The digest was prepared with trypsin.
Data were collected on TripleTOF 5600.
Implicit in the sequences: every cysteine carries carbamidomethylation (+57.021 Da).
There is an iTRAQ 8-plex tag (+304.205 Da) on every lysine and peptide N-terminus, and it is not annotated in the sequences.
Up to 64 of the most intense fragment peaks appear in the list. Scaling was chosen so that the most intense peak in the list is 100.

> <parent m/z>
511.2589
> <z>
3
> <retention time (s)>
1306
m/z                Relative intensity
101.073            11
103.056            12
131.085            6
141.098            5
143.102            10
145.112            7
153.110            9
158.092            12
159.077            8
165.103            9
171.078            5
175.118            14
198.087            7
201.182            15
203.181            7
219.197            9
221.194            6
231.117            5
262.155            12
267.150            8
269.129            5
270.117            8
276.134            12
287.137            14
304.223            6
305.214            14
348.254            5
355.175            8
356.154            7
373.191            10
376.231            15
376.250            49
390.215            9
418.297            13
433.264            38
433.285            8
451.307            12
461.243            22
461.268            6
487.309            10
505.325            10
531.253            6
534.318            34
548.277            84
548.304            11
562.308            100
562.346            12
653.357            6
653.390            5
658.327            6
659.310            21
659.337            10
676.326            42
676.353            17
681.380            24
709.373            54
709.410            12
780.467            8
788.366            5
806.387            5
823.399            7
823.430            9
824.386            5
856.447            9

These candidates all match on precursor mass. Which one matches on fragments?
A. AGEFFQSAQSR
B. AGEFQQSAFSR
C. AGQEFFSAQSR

A, that is, AGEFFQSAQSR. How many b and y ions does each candidate match? 12 for A, 7 for B and 7 for C.

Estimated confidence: 0.99
Annotated peaks: 562.308 (b3), 548.277 (y5), 709.373 (b4), 376.250 (b1), 676.326 (y6), 433.264 (b2), 534.318 (a3), 681.380 (a4), 461.243 (y4), 659.310 (y6-17), 175.118 (y1), 262.155 (y2), 158.092 (y1-17), 276.134 (internal FQ), 390.215 (y3), 856.447 (b5), 159.077 (internal SA), 823.399 (y7), 658.327 (y6-18), 531.253 (y5-17), 806.387 (y7-17), 348.254 (a1)